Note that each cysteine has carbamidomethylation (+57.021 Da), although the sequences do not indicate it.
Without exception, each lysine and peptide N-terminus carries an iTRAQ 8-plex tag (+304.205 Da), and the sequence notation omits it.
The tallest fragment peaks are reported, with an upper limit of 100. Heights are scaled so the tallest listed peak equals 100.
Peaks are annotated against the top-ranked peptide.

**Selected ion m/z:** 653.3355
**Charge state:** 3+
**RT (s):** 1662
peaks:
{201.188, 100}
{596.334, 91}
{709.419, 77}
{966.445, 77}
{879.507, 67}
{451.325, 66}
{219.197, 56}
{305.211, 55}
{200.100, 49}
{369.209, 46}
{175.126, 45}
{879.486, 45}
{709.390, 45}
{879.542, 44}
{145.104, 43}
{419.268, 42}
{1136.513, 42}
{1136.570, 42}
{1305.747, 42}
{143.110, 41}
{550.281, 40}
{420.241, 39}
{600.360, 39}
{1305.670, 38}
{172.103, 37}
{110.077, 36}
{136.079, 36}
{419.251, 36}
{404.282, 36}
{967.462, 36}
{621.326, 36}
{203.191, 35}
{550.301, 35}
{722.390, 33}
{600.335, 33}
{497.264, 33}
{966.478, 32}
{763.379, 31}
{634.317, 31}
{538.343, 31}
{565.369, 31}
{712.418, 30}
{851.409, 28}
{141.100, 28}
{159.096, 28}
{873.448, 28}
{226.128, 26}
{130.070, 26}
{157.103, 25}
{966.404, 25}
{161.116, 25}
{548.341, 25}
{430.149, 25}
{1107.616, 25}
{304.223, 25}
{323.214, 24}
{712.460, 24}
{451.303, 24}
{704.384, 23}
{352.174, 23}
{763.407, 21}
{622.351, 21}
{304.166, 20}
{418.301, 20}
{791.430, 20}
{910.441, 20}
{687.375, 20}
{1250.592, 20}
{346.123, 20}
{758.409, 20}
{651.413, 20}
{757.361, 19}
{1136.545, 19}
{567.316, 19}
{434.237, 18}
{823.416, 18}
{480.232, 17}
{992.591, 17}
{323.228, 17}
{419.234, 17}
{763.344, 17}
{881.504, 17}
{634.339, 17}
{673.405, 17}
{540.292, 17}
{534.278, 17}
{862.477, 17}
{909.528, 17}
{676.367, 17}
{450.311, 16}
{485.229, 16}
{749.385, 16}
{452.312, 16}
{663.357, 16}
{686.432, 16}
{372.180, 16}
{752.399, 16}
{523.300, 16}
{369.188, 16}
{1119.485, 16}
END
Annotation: 879.51 = y8 | 992.59 = y9 +L | 1107.62 = y10 +D | 419.25 = b1 +N | 550.30 = b2 +M | 621.33 = b3 +A | 851.41 = b5 +TE | 966.45 = b6 +D | 1136.55 = b8 +LG | 352.17 = y3-NH3 | 480.23 = y4-NH3 | 862.48 = y8-NH3 | 823.42 = a5 | 346.12 = internal TED | 305.21 = cleaved tag
Putative IDs:
  NMATEDLGILVQGHR	very high, 99%
Molecular formula: C76[13C]7H140N25[15N]O26S
Precursor error: -26.1 ppm
Intensity explained: 16%
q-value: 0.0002
Measured neutral mass: 1956.985 Da

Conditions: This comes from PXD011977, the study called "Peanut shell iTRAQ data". The biological material was derived from Arachis hypogaea. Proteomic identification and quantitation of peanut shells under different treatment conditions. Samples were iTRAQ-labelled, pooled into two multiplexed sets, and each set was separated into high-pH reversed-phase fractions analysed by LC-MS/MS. Sample conditions: run type: fraction series; material: shell; extract: high-pH reversed-phase peptide fraction; itraq channels: mixed treatment conditions. The proteins underwent trypsin digestion. Instrument | TripleTOF 5600.